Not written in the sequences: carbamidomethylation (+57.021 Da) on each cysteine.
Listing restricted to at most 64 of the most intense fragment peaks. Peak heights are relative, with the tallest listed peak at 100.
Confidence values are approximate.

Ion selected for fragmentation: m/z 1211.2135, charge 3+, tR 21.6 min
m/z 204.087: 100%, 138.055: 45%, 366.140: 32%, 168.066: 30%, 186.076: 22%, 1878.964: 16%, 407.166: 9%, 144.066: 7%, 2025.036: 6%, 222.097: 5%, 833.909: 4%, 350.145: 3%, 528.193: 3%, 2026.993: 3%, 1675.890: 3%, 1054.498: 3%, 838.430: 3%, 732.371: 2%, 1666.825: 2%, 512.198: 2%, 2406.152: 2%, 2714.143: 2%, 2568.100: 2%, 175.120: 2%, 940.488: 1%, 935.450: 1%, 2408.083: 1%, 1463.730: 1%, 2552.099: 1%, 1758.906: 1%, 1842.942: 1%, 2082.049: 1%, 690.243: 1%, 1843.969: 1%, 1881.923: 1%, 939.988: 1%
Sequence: VLPVNVTDYCQLVR carrying about 1956 Da of N-glycan of unsettled composition
P(correct): 90%
Annotation: 175.120: y1 | 838.430: y6 | 1054.498: y8 | 1463.730: y12 | 732.371: y12++ | 935.450: y7-H2O | 138.055: oxonium HexNAc fragment | 144.066: oxonium HexNAc fragment | 168.066: oxonium HexNAc-2H2O | 186.076: oxonium HexNAc-H2O | 204.087: oxonium HexNAc | 366.140: oxonium HexHexNAc | 512.198: oxonium HexHexNAcFuc | 528.193: oxonium Hex2HexNAc | 939.988: Y1++ | 1675.890: Y0 | 1878.964: Y1 | 2025.036: Y1+Fuc | 2082.049: Y2 | 2406.152: Y4 | 940.488: Y1++ 13C

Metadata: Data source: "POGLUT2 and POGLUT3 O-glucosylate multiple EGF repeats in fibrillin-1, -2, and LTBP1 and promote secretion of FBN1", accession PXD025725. The sample derives from Homo sapiens. Sample conditions: strain: HEK293T; material: recombinant protein purified from conditioned medium; genotype: wild type; protein: FBN1 N-terminal fragment. Digest: trypsin. Setup: Q Exactive, HCD.